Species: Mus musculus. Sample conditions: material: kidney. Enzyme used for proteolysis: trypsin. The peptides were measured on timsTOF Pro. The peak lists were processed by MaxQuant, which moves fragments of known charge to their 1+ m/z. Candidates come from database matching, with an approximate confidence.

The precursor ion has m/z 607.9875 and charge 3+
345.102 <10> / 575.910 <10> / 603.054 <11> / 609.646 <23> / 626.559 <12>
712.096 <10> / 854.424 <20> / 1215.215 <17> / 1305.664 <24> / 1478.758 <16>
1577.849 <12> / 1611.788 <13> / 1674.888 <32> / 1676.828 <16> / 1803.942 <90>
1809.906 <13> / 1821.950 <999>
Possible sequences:
  FPVHK[hydroxyisobutyryl]MYIEHGIHK | very low
  FPVHKMYIEHGIHK[hydroxyisobutyryl] | very low
Localization is not certain.
Fragment annotation under the best match: 1478.758: y11; 1577.849: y12; 1674.888: y13; 1821.950: precursor